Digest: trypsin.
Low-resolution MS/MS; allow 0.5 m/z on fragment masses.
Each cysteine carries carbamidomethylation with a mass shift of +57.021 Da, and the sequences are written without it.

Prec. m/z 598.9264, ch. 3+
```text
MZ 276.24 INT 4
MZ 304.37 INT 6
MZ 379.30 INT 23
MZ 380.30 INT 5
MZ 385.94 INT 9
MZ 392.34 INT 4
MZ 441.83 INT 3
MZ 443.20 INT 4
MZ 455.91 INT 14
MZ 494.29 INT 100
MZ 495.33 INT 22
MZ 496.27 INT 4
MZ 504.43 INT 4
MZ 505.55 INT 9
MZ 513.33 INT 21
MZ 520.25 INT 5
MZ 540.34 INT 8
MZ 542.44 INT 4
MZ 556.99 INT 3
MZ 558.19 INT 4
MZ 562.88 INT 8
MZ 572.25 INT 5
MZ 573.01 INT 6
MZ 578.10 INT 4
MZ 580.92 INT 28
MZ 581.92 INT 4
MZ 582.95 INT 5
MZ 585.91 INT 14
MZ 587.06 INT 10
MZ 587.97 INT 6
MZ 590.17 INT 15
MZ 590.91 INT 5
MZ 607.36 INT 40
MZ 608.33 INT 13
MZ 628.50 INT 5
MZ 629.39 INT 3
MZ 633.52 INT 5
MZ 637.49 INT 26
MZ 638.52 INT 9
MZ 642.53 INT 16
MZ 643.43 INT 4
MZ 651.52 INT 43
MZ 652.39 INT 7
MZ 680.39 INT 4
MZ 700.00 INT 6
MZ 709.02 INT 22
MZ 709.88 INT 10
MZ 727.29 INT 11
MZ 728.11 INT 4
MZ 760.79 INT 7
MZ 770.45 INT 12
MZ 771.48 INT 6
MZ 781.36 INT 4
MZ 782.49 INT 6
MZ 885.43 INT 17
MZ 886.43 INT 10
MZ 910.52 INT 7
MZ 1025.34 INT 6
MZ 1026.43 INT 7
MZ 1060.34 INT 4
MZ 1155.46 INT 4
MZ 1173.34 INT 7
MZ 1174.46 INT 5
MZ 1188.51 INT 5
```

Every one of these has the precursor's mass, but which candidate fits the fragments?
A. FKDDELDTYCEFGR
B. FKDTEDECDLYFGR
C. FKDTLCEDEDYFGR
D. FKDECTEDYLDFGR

D fits best.

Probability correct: 99%
Peak labels: b_2 276.24 | y_3 379.30 | y_3 M+1 380.30 | y_6(2+) 385.94 | y_7(2+) 443.20 | b_7(2+) 455.91 | y_4 494.29 | y_4 M+1 495.33 | b_8(2+) 513.33 | b_4 520.25 | b_9-H2O(2+) 585.91 | y_5 607.36 | y_5 M+1 608.33 | b_10-H2O(2+) 642.53 | b_10(2+) 651.52 | b_5 680.39 | b_11(2+) 709.02 | y_6 770.45 | y_6 M+1 771.48 | b_6 781.36 | b_12(2+) 782.49 | y_7 885.43 | y_7 M+1 886.43 | b_7 910.52 | b_8 1025.34 | b_9 1188.51